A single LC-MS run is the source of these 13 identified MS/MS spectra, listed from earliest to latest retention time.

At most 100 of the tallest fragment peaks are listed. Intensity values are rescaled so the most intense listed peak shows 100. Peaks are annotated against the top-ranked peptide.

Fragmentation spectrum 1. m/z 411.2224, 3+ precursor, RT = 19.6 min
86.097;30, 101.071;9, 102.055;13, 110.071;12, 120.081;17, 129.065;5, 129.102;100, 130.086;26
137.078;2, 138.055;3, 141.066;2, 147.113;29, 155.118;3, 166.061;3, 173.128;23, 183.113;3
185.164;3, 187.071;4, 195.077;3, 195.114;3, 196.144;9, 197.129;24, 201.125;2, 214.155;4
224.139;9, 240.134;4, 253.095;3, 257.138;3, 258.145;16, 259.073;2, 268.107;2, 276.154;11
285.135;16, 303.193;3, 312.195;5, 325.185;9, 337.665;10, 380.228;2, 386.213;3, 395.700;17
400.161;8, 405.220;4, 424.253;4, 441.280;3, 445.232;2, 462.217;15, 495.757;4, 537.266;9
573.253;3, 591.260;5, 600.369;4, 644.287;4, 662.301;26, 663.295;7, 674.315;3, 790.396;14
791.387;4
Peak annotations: 147.113: y1 | 276.154: y2 | 462.217: y4 | 591.260: y5 | 662.301: y6 | 790.396: y7 | 395.700: y7(2+) | 445.232: y8(2+) | 495.757: y9(2+) | 129.102: y1-18 | 130.086: y1-17 | 258.145: y2-18 | 573.253: y5-18 | 644.287: y6-18 | 224.139: b2-18 | 325.185: b3-18 | 424.253: b4-18 | 312.195: b6-18(2+) | 101.071: a1 | 214.155: a2 | 405.220: prec-18(3+) | 173.128: TV-28 internal | 183.113: TV-18 internal | 187.071: EG internal | 201.125: TV internal | 86.097: immonium L/I | 102.055: immonium E
Putative peptide: QLTVKAEGEEK (prob. 0.99)

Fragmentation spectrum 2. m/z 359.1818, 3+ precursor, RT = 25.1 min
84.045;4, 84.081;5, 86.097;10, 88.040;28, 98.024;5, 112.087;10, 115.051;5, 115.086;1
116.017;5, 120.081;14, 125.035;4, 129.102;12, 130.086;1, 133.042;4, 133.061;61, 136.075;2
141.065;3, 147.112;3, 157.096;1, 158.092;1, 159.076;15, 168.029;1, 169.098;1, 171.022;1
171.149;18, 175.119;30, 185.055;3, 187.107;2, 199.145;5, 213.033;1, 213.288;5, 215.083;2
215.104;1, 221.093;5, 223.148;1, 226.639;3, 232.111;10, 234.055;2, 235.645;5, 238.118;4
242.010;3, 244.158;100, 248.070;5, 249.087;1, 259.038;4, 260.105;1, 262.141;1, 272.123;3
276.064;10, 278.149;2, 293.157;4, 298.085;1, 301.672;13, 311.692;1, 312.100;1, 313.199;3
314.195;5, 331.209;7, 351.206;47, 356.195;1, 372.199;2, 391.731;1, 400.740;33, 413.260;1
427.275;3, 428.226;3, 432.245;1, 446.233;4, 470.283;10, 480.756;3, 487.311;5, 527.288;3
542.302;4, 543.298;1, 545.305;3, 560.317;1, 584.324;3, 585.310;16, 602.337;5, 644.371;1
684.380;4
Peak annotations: 175.119: y1 | 487.311: y4 | 244.158: y4(2+) | 602.337: y5 | 301.672: y5(2+) | 351.206: y6(2+) | 400.740: y7(2+) | 480.756: y8(2+) | 276.064: b2 | 158.092: y1-17 | 314.195: y2-17 | 413.260: y3-17 | 470.283: y4-17 | 235.645: y4-17(2+) | 584.324: y5-18 | 585.310: y5-17 | 293.157: y5-17(2+) | 684.380: y6-17 | 391.731: y7-18(2+) | 88.040: a1 | 248.070: a2 | 129.102: GV-28 internal | 157.096: GV internal | 171.149: VV-28 internal | 187.107: VD-28 internal | 199.145: VV internal | 215.104: VD internal | 232.111: C[+57.0215]V-28 internal | 260.105: C[+57.0215]V internal | 272.123: VDG internal | 313.199: GVR internal | 428.226: DGVR internal | 112.087: immonium R-17 | 133.042: immonium C(cam)
Putative peptide: DC[+57.0215]VVDGVRR (prob. 0.99)

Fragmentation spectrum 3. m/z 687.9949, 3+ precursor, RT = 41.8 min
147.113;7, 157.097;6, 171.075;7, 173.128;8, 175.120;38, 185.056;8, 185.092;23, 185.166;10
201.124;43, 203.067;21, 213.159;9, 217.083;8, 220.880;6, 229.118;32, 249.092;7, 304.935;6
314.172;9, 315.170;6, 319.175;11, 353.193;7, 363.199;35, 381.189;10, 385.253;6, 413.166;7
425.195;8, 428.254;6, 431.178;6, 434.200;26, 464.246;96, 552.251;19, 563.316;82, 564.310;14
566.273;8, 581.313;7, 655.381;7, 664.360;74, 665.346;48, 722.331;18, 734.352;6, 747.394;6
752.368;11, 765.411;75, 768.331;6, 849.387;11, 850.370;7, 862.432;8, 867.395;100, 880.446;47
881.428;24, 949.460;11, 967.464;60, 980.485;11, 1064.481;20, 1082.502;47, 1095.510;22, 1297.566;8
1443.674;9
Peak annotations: 175.120: y1 | 363.199: y3 | 464.246: y4 | 563.316: y5 | 664.360: y6 | 765.411: y7 | 880.446: y8 | 967.464: y9 | 1082.502: y10 | 157.097: b2 | 381.189: b4 | 552.251: b6 | 665.346: b7 | 752.368: b8 | 867.395: b9 | 434.200: b9(2+) | 980.485: b10 | 1095.510: b11 | 1297.566: b13 | 747.394: y7-18 | 862.432: y8-18 | 949.460: y9-18 | 1064.481: y10-18 | 734.352: b8-18 | 849.387: b9-18 | 850.370: b9-17 | 425.195: b9-18(2+) | 353.193: a4 | 173.128: LS-28 internal | 185.056: SD-18 internal | 201.124: LS internal | 203.067: SD internal | 217.083: DT internal | 229.118: DL internal | 431.178: SDLD internal
Putative peptide: VGSHGNLSDLDSDTTVTSTR (prob. 0.99)

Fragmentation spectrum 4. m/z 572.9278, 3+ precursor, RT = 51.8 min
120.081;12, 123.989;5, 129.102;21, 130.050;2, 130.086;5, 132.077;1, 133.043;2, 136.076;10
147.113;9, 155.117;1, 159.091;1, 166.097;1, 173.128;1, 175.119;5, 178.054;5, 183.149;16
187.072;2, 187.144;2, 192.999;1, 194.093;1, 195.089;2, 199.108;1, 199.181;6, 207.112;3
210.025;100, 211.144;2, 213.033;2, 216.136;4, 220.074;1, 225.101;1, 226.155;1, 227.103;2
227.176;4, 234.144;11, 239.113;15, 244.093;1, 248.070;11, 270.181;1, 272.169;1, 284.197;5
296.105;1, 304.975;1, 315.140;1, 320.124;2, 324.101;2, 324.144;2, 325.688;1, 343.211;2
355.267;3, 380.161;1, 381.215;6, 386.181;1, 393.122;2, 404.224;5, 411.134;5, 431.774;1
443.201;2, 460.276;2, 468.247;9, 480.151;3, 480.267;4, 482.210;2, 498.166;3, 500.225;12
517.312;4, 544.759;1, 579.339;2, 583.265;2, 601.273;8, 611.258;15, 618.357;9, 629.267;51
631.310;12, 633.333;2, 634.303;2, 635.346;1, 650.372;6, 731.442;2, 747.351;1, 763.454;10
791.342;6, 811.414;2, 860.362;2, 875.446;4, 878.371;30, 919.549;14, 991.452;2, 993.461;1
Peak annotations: 147.113: y1 | 234.144: y2 | 381.215: y3 | 468.247: y4 | 631.310: y5 | 791.342: y6 | 878.371: y7 | 991.452: y8 | 544.759: y9(2+) | 239.113: b2 | 386.181: b3 | 443.201: b4 | 500.225: b5 | 629.267: b6 | 315.140: b6(2+) | 129.102: y1-18 | 130.086: y1-17 | 216.136: y2-18 | 860.362: y7-18 | 482.210: b5-18 | 611.258: b6-18 | 601.273: a6 | 183.149: PI-28 internal | 187.072: GE internal | 199.108: EP-28 internal | 211.144: PI internal | 220.074: SC[+57.0215]-28 internal | 227.103: EP internal | 244.093: GGE internal | 248.070: SC[+57.0215] internal | 296.105: C[+57.0215]Y-28 internal | 324.101: C[+57.0215]Y internal | 393.122: SC[+57.0215]Y-18 internal | 411.134: SC[+57.0215]Y internal | 498.166: SC[+57.0215]YS internal | 120.081: immonium F | 133.043: immonium C(cam) | 136.076: immonium Y
Putative peptide: HTFGGEPISC[+57.0215]YSFSK (prob. 0.99)

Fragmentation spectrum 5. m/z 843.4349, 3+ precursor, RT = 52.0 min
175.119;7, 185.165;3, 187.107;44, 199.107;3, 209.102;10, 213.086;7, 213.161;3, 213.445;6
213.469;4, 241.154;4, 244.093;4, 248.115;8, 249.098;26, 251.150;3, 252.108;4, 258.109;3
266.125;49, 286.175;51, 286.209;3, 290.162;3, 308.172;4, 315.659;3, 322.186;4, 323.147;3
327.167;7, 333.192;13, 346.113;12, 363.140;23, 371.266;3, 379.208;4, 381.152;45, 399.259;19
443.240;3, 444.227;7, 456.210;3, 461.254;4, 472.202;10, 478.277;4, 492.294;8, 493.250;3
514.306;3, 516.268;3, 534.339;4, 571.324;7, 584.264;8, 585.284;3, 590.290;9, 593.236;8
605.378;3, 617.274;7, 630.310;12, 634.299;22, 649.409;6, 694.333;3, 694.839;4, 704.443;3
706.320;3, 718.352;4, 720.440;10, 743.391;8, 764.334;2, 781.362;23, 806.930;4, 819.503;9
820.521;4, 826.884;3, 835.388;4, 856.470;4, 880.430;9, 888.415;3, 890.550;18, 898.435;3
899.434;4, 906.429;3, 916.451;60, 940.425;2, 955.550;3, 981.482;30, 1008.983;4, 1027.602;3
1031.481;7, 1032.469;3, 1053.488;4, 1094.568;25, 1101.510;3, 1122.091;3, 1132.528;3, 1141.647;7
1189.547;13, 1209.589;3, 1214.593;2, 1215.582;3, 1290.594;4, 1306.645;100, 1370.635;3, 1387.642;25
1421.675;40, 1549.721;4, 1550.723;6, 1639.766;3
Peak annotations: 333.192: y2 | 461.254: y3 | 590.290: y4 | 718.352: y5 | 916.451: y7 | 1031.481: y8 | 1132.528: y9 | 1189.547: y10 | 1290.594: y11 | 1387.642: y12 | 694.333: y12(2+) | 1008.983: y18(2+) | 187.107: b2 | 286.175: b3 | 399.259: b4 | 649.409: b6 | 720.440: b7 | 819.503: b8 | 890.550: b9 | 1027.602: b10 | 514.306: b10(2+) | 1141.647: b11 | 571.324: b11(2+) | 806.930: b16(2+) | 443.240: y3-18 | 444.227: y3-17 | 898.435: y7-18 | 899.434: y7-17 | 1370.635: y12-17 | 371.266: a4 | 308.172: HAV internal | 322.186: LHA internal | 323.147: AHN internal | 327.167: PTQ internal | 379.208: HAVA internal | 456.210: PTQE internal | 472.202: PTGTD internal | 584.264: PTQEQ internal | 694.839: y12(2+) isotope
Putative peptide: SVVILHAVAHNPTGTDPTQEQWK (prob. 0.99)
Probable co-eluting peptide: HQDPDITVFPTC[+57.0215]TR, charge 2, m/z 843.90; its peaks: 175.119: y1 | 266.125: b2 | 381.152: b3 | 634.299: y5 | 781.362: y6 | 880.430: y7 | 906.429: b8 | 981.482: y8 | 1094.568: y9 | 1209.589: y10 | 1306.645: y11 | 1421.675: y12 | 1549.721: y13

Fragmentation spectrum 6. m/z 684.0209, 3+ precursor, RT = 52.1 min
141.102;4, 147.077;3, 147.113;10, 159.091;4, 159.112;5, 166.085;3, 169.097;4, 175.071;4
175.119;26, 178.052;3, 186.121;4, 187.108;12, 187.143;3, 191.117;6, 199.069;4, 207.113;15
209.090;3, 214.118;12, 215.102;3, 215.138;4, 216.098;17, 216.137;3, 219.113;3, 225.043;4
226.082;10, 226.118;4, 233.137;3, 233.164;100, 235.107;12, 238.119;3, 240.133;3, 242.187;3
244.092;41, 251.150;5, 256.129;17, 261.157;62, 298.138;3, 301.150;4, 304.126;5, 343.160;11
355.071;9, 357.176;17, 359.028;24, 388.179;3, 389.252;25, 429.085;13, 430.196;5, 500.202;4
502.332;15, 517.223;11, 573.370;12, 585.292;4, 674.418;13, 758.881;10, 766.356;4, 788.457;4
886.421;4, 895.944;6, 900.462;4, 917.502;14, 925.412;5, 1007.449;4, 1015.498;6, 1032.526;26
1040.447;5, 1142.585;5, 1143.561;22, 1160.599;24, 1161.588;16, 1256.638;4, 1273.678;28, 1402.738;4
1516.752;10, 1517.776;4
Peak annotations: 147.113: y1 | 389.252: y3 | 502.332: y4 | 573.370: y5 | 674.418: y6 | 788.457: y7 | 917.502: y8 | 1032.526: y9 | 1160.599: y10 | 1273.678: y11 | 1516.752: y13 | 758.881: y13(2+) | 261.157: b2 | 900.462: y8-17 | 1015.498: y9-17 | 1142.585: y10-18 | 1143.561: y10-17 | 1256.638: y11-17 | 233.164: a2 | 147.077: SS-28 internal | 159.112: SV-28 internal | 169.097: SV-18 internal | 175.071: SS internal | 186.121: VN-28 internal | 187.108: SV internal | 207.113: FS-28 internal | 214.118: VN internal | 216.098: NT internal | 226.082: NE-18 internal | 235.107: FS internal | 242.187: LK internal | 244.092: NE internal | 301.150: SVN internal | 343.160: VNE internal | 357.176: NEI internal | 388.179: SSVN internal
Putative peptide: LFSSVNEIQDENTALKNK (prob. 0.99)

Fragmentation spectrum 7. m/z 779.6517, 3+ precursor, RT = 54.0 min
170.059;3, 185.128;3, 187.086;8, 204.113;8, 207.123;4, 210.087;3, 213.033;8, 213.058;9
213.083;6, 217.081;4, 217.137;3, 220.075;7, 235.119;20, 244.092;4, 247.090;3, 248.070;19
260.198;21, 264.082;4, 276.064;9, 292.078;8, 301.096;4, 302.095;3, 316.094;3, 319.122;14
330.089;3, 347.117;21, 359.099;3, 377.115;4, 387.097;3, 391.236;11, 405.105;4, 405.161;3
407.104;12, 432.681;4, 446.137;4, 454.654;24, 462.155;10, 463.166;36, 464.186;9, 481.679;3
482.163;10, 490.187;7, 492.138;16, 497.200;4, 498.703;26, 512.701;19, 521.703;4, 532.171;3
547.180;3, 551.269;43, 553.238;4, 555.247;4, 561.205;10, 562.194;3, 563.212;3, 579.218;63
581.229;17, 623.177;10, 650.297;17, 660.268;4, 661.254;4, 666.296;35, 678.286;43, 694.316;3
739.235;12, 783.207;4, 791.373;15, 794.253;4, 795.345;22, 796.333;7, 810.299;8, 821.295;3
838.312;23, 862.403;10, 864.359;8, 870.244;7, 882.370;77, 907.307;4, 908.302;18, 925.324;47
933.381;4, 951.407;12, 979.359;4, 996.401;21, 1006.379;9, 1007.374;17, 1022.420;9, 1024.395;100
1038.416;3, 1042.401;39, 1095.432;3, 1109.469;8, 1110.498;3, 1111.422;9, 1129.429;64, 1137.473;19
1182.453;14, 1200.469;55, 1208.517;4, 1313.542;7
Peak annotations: 260.198: y2 | 391.236: y3 | 551.269: y4 | 666.296: y5 | 795.345: y6 | 882.370: y7 | 1042.401: y8 | 521.703: y8(2+) | 1129.429: y9 | 1200.469: y10 | 1313.542: y11 | 347.117: b2 | 581.229: b4 | 810.299: b6 | 925.324: b7 | 463.166: b7(2+) | 1024.395: b8 | 512.701: b8(2+) | 1137.473: b9 | 1208.517: b10 | 864.359: y7-18 | 432.681: y7-18(2+) | 1111.422: y9-18 | 1182.453: y10-18 | 563.212: b4-18 | 907.307: b7-18 | 908.302: b7-17 | 454.654: b7-17(2+) | 1006.379: b8-18 | 1007.374: b8-17 | 319.122: a2 | 553.238: a4 | 996.401: a8 | 185.128: IA internal | 207.123: PH-28 internal | 217.081: SE internal | 220.075: SC[+57.0215]-28 internal | 235.119: PH internal | 248.070: SC[+57.0215] internal | 264.082: C[+57.0215]M-28 internal | 276.064: DC[+57.0215] internal | 292.078: C[+57.0215]M internal | 359.099: C[+57.0215]SE-18 internal | 377.115: C[+57.0215]SE internal | 387.097: EDC[+57.0215]-18 internal | 405.105: EDC[+57.0215] internal | 405.161: C[+57.0215]MI internal | 407.104: DC[+57.0215]M internal | 464.186: PHND internal | 482.163: HNDD internal | 492.138: C[+57.0215]SED internal | 579.218: PHNDD internal | 678.286: PHNDDV internal
Putative peptide: WC[+57.0215]PHNDDVIASC[+57.0215]SEDC[+57.0215]MIK (prob. 0.99)

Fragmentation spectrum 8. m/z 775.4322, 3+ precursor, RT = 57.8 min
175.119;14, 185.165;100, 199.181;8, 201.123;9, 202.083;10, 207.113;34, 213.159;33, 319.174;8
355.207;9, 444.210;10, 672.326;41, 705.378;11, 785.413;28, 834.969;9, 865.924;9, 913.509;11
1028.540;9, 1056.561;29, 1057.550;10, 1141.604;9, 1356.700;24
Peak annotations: 355.207: y3 | 672.326: y6 | 785.413: y7 | 913.509: y8 | 1028.540: y9 | 1141.604: y10 | 1356.700: y12 | 834.969: y15(2+) | 1056.561: y19(2+) | 213.159: b2 | 201.123: y2-17 | 185.165: a2 | 202.083: SN internal | 444.210: LSNE internal
Putative peptide: VLSNELALKNTLDKISETHAK (prob. 0.90)

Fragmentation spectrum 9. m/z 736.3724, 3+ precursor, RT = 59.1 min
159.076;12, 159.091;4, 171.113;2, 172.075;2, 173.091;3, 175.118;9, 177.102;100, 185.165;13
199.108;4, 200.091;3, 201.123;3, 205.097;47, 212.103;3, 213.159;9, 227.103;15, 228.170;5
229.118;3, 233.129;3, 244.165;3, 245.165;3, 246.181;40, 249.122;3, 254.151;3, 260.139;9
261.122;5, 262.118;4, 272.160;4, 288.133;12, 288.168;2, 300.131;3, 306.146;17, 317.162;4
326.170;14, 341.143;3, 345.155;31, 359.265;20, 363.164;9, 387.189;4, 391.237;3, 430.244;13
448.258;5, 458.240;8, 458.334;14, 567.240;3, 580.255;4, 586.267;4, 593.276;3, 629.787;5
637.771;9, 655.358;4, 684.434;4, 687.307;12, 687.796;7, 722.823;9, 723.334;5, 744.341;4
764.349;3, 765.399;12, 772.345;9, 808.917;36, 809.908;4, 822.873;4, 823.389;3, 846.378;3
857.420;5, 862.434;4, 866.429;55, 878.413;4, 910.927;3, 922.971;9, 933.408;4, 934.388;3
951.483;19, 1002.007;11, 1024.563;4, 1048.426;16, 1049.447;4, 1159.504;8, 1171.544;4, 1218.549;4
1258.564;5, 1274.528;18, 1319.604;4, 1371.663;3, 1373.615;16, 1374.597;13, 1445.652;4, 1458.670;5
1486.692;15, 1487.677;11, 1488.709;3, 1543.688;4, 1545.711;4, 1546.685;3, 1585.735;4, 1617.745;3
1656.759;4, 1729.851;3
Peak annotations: 246.181: y2 | 359.265: y3 | 458.334: y4 | 684.434: y6 | 1024.563: y9 | 655.358: y11(2+) | 765.399: y13(2+) | 808.917: y14(2+) | 866.429: y15(2+) | 922.971: y16(2+) | 951.483: y17(2+) | 1002.007: y18(2+) | 205.097: b2 | 306.146: b3 | 363.164: b4 | 228.170: y2-18 | 857.420: y15-18(2+) | 288.133: b3-18 | 345.155: b4-18 | 458.240: b5-18 | 177.102: a2 | 159.076: TG internal | 171.113: GI internal | 185.165: VI-28 internal | 199.108: PE-28 internal | 201.123: ID-28 internal | 212.103: NP internal | 213.159: VI internal | 227.103: PE internal | 229.118: ID internal | 249.122: FT internal | 254.151: TGI-18 internal | 272.160: TGI internal | 326.170: PEV internal | 341.143: PEN internal | 387.189: TGID internal | 567.240: PENPE internal
Putative peptide: GFTGIDSGYERPENPEVIVK (prob. 0.99)

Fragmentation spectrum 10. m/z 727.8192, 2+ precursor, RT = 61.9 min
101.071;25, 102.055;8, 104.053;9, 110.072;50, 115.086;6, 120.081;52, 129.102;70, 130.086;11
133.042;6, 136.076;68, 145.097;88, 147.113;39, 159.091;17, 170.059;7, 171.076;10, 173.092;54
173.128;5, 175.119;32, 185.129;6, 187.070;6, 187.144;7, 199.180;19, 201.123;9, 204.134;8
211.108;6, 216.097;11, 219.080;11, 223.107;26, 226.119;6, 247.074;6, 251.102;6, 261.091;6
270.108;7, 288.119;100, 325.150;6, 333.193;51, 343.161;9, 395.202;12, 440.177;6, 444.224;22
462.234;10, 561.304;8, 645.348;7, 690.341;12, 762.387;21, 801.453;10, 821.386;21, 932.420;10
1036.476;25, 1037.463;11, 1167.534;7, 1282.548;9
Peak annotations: 147.113: y1 | 333.193: y2 | 462.234: y3 | 561.304: y4 | 690.341: y5 | 821.386: y6 | 1036.476: y8 | 1282.548: y10 | 173.092: b2 | 288.119: b3 | 129.102: y1-18 | 130.086: y1-17 | 444.224: y3-18 | 932.420: y7-17 | 270.108: b3-18 | 145.097: a2 | 187.070: AD internal | 216.097: SQ internal | 219.080: MS internal | 247.074: DM internal | 261.091: ME internal | 101.071: immonium Q | 102.055: immonium E | 104.053: immonium M | 159.091: immonium W
Putative peptide: TADMSQMEVEWK (prob. 0.99)

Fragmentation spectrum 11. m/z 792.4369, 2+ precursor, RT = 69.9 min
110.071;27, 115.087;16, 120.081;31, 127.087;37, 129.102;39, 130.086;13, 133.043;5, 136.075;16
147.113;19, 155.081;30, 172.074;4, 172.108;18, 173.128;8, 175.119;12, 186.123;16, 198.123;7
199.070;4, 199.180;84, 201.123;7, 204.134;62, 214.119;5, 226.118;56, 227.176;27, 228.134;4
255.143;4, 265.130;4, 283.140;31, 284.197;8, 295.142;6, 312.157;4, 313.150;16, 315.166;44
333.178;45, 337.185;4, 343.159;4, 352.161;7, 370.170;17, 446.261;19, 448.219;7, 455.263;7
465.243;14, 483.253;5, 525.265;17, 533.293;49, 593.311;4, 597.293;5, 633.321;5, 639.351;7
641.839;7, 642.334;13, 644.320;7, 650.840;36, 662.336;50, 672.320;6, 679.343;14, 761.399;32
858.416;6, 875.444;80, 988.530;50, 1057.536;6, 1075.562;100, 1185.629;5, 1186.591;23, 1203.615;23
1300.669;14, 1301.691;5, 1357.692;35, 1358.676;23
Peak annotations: 147.113: y1 | 204.134: y2 | 333.178: y3 | 446.261: y4 | 533.293: y5 | 662.336: y6 | 761.399: y7 | 875.444: y8 | 988.530: y9 | 1075.562: y10 | 1203.615: y11 | 1300.669: y12 | 650.840: y12(2+) | 1357.692: y13 | 227.176: b2 | 284.197: b3 | 129.102: y1-18 | 130.086: y1-17 | 186.123: y2-18 | 315.166: y3-18 | 644.320: y6-18 | 858.416: y8-17 | 1186.591: y11-17 | 593.311: y11-18(2+) | 641.839: y12-18(2+) | 199.180: a2 | 127.087: GP-28 internal | 155.081: GP internal | 173.128: SL-28 internal | 198.123: PQ-28 internal | 201.123: SL internal | 214.119: NV internal | 226.118: PQ internal | 228.134: LN internal | 283.140: GPQ internal | 295.142: PQS-18 internal | 313.150: PQS internal | 343.159: NVE internal | 370.170: GPQS internal
Putative peptide: ILGPQSLNVESIEGK (prob. 0.99)

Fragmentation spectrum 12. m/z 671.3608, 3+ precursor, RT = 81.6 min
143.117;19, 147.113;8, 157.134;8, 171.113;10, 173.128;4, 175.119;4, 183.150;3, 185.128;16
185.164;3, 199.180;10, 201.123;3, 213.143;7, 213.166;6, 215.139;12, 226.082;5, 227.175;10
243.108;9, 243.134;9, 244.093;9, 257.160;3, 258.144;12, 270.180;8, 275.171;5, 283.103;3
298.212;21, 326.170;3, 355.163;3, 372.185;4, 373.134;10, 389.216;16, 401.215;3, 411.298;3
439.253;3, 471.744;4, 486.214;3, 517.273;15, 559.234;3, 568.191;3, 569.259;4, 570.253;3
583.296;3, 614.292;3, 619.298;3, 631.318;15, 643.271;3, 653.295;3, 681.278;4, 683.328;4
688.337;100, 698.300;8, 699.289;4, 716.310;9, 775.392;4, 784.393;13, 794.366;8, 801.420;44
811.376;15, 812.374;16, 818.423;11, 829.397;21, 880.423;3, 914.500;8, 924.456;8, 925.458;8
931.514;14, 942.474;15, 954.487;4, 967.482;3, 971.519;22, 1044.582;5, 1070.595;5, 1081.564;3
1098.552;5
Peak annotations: 147.113: y1 | 275.171: y2 | 389.216: y3 | 517.273: y5 | 631.318: y6 | 688.337: y7 | 801.420: y8 | 401.215: y8(2+) | 914.500: y9 | 971.519: y10 | 1070.595: y11 | 243.134: b2 | 486.214: b4 | 716.310: b6 | 829.397: b7 | 942.474: b8 | 1098.552: b10 | 257.160: y2-18 | 258.144: y2-17 | 372.185: y3-17 | 614.292: y6-17 | 784.393: y8-17 | 954.487: y10-17 | 698.300: b6-18 | 699.289: b6-17 | 811.376: b7-18 | 812.374: b7-17 | 924.456: b8-18 | 925.458: b8-17 | 215.139: a2 | 143.117: GI-28 internal | 171.113: GI internal | 199.180: LL-28 internal | 226.082: EN-18 internal | 227.175: LL internal | 243.108: NQ internal | 244.093: EN internal | 270.180: LVG internal | 373.134: ENE internal
Putative peptide: LENEETLLVGILGNGANQK (prob. 0.99)

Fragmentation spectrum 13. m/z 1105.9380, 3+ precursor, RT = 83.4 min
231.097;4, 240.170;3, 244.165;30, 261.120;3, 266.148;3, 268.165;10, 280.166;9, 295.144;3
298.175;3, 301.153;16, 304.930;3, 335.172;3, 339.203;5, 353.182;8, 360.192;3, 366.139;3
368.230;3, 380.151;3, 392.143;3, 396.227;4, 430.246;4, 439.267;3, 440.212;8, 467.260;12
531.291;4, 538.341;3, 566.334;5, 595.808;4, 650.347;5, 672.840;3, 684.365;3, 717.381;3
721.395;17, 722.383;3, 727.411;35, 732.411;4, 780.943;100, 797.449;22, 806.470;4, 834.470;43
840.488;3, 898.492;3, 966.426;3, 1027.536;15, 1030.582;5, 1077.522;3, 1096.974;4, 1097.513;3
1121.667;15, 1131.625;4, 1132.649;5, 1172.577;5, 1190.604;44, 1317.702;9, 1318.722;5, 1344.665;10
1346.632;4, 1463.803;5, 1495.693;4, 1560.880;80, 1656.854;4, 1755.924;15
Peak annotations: 244.165: y2 | 430.246: y3 | 531.291: y4 | 266.148: y4(2+) | 727.411: y6 | 840.488: y7 | 1121.667: y10 | 1463.803: y14 | 732.411: y14(2+) | 1560.880: y15 | 780.943: y15(2+) | 684.365: b6 | 797.449: b7 | 898.492: b8 | 1027.536: b9 | 1190.604: b10 | 595.808: b10(2+) | 1344.665: b12 | 672.840: b12(2+) | 1656.854: b16 | 1755.924: b17 | 339.203: b3-17 | 467.260: b4-18 | 1172.577: b10-18 | 231.097: TE internal | 261.120: YP internal | 268.165: PGL internal | 280.166: SPL-18 internal | 298.175: SPL internal | 353.182: PPAS internal | 440.212: PPASS internal
Putative peptide: KNLEQAITEYPGLAGAVPPASSPLAIPVTWPK (prob. 0.90)

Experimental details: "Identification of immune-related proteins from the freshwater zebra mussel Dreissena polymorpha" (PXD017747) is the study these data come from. The biological source of the sample is Dreissena polymorpha. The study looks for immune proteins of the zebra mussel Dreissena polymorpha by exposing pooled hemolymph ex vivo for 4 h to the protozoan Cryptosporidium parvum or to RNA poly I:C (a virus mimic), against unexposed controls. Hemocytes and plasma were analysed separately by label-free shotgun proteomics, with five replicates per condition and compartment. The enzyme used for digestion was trypsin. The measurements were made on Q Exactive HF.